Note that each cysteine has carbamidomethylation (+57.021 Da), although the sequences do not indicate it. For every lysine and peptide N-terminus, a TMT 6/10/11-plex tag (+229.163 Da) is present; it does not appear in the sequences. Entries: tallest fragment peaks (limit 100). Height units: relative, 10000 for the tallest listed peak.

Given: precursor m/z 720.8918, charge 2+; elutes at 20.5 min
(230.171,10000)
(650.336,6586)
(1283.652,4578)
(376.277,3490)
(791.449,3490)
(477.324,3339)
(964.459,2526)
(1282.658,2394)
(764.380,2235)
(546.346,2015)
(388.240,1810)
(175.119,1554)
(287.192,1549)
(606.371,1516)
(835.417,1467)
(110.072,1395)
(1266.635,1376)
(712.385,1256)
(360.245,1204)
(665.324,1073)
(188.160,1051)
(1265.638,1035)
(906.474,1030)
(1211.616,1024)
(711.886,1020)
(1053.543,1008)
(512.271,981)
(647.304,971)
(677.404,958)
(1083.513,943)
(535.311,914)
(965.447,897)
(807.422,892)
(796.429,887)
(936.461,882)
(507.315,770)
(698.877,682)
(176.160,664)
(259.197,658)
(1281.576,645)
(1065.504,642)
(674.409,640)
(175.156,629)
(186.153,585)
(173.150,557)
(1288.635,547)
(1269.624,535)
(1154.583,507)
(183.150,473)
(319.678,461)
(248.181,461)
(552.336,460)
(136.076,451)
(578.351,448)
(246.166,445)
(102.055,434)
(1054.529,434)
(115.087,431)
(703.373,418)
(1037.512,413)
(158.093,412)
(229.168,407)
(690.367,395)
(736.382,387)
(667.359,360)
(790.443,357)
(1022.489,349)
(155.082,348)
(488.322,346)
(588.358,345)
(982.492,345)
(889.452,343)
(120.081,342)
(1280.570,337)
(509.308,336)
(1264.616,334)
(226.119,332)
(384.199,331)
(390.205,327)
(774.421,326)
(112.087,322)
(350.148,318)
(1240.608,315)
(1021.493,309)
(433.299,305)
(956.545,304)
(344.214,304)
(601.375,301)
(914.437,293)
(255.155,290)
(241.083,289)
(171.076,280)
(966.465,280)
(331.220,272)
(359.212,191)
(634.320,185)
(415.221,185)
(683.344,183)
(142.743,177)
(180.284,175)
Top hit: GTFDNAETK
Posterior probability: 99%
Other possibilities: none in contention
PTMs: only the fixed ones; Chemical formula: C57[13C]8H103N13[15N]2O21; Monoisotopic mass: 1439.7662 Da; Share of listed intensity explained: 55%; Bonds covered: 8 of 8; Protein: Cytoplasmic dynein 1 heavy chain 1 (DYNC1H1, Q14204); Position in protein: 1091-1099; Protein's organism: Homo sapiens; Observed mass: 1439.769 Da; Residues whose order the peaks leave open: none
Explained peaks:
102.055,imm(E)
120.081,imm(F)
230.171,whole tag
259.197,a1
287.192,b1
360.245,a2
376.277,y1
388.240,b2
477.324,y2
507.315,a3
535.311,b3
588.358,y3-H2O
606.371,y3
650.336,b4
677.404,y4
711.886,precursor-H2O²⁺
712.385,precursor-NH3²⁺
736.382,a5
764.380,b5
774.421,y5-NH3
791.449,y5
807.422,a6
835.417,b6
889.452,y6-NH3
906.474,y6
936.461,a7
964.459,b7
1037.512,a8
1053.543,y7
1065.504,b8
1154.583,y8

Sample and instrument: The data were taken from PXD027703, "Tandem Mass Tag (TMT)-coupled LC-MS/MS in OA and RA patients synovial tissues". The sample comes from Homo sapiens. Sample conditions: run type: fraction series; material: synovial tissue; mixed groups: rheumatoid arthritis pools and osteoarthritis pools; extract: high pH reversed-phase peptide fraction. Protease: trypsin. Instrument: Q Exactive; fragmentation: HCD.